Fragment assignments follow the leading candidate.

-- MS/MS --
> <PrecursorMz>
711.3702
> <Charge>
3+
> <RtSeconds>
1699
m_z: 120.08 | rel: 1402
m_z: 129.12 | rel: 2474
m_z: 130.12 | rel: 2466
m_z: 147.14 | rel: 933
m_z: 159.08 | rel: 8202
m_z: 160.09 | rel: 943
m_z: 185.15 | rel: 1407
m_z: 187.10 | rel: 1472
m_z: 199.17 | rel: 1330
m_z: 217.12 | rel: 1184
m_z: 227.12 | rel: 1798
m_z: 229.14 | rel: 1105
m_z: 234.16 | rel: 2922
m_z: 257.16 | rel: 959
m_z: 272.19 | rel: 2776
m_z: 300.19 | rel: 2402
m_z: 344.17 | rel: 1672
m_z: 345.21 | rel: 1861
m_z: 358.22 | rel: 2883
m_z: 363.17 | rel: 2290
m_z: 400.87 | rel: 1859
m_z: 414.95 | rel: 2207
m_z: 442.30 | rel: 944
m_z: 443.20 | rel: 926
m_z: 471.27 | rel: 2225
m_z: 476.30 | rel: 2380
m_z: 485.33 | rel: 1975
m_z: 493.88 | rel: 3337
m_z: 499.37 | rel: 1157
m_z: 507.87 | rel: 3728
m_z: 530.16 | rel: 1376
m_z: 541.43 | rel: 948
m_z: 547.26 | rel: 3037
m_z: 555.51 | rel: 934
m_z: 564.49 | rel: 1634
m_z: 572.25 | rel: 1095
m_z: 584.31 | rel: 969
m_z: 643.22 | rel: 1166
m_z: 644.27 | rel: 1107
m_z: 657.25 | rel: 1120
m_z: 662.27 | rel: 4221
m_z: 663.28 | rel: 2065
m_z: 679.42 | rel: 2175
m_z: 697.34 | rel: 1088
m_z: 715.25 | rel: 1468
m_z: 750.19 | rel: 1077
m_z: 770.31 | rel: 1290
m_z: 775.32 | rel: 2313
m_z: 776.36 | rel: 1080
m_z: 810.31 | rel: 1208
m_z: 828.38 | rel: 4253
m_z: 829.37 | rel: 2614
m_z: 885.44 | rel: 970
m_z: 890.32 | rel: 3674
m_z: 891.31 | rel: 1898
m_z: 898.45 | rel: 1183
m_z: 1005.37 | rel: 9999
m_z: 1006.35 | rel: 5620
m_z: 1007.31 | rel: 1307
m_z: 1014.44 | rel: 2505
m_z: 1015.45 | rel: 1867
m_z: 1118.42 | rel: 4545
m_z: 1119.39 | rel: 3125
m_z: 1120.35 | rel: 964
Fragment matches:
147.14  y1
234.16  y2
363.17  y3
476.30  y4
547.26  y5
662.27  y6
775.32  y7
890.32  y8
1005.37  y9
1118.42  y10
257.16  b2
358.22  b3
584.31  b5
715.25  b6
828.38  b7
1014.44  b8
507.87  b8++
564.49  b9++
679.42  b11++
885.44  b15++
530.16  y5-NH3
697.34  b6-H2O
229.14  a2
129.12  b2++ or y1-H2O
414.95  b7++ or b10+++
159.08  imm W
663.28  y6 13C
776.36  y7 13C
829.37  b7 13C
891.31  y8 13C
1006.35  y9 13C
1015.45  b8 13C
1119.39  y10 13C
What it could be:
1) KKTPEMLWLDDLDALESK [99%]
Modified residues: none | Chemical formula: C95H154N22O31S | Theoretical neutral mass: 2131.0871 Da | Error: +0.8 ppm | Explained intensity: 67% | From protein: DNA topoisomerase 2 (Top2, P15348) | Position in protein: 1158-1175 | Neutral mass: 2131.089 Da | Stretches of unproven order: P4-E5

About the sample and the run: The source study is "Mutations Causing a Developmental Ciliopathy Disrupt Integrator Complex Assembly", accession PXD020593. The study's record names Drosophila melanogaster and Homo sapiens. Digested with trypsin. The spectra were recorded on Orbitrap Fusion. Low-resolution MS/MS; allow 0.5 m/z on fragment masses.